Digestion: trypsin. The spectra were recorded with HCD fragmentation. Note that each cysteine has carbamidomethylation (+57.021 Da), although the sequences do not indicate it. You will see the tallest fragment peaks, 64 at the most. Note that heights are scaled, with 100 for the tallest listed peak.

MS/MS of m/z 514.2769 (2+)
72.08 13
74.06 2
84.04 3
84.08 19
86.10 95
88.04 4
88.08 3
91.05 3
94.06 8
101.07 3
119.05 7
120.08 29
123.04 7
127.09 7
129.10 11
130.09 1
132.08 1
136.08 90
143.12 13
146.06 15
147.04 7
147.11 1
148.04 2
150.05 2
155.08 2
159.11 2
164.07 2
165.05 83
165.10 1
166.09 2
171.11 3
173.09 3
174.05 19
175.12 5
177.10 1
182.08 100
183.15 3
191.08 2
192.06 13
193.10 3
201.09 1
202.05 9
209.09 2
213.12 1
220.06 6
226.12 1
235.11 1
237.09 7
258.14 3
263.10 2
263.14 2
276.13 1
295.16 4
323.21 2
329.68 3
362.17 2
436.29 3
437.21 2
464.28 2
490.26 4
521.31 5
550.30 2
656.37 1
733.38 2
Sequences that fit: not identified